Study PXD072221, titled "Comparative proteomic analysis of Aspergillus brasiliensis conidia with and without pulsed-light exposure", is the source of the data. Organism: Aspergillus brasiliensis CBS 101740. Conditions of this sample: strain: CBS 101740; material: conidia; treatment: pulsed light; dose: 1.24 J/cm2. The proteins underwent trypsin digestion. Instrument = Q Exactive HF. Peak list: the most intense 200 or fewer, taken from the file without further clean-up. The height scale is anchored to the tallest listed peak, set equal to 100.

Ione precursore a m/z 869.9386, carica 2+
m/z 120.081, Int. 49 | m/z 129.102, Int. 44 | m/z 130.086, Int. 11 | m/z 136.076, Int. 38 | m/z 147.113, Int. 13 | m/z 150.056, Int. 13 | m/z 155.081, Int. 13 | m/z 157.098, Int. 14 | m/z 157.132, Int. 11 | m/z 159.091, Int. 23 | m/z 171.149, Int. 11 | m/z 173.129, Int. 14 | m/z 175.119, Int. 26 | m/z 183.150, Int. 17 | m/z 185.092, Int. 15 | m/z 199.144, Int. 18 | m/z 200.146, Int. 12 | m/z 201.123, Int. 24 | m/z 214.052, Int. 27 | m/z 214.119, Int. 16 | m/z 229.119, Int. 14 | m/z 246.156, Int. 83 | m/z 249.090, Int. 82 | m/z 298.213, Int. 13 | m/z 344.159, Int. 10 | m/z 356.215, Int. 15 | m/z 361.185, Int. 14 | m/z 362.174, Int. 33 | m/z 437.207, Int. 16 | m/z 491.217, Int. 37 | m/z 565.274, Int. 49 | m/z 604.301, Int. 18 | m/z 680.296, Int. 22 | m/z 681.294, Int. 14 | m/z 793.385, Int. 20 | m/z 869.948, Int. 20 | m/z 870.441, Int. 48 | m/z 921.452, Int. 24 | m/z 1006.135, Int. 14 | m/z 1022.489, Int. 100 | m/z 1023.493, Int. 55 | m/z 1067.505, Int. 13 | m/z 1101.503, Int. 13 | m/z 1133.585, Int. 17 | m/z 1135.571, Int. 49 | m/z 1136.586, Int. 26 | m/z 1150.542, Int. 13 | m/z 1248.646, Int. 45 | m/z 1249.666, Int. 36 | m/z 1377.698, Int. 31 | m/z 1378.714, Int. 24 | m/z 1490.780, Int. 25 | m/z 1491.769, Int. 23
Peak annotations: 175.119 (y1 +R); 246.156 (y2 +A); 361.185 (y3 +D); 565.274 (y5 +GF); 680.296 (y6 +D); 793.385 (y7 +L); 921.452 (y8 +Q); 1022.489 (y9 +T); 1135.571 (y10 +I); 1248.646 (y11 +L); 1377.698 (y12 +E); 1490.780 (y13 +L); 249.090 (b2 +TM[+15.9949]); 362.174 (b3 +L); 491.217 (b4 +E); 604.301 (b5 +L); 185.092 (b2-CH4SO); 344.159 (b3-H2O); 201.123 (LD-CO internal); 229.119 (LD internal); 356.215 (LEL internal); 120.081 (imm F); 681.294 (y6+i); 1023.493 (y9+i)
Putative peptide: TM[+15.9949]LELITQLDGFDAR [0.99]
Modified residues: oxidation on M2
Precursor mass error: +1.1 ppm
Share of listed intensity explained: 60%
Backbone bonds with an ion: 12 of 14
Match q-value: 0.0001
Protein: 26S proteasome regulatory subunit 7 homolog (ASPBRDRAFT_168694, A0A1L9UVK0)
Location: 304-318
Neutral mass: 1737.863 Da
Order taken from the database: T1-M2, G11-F12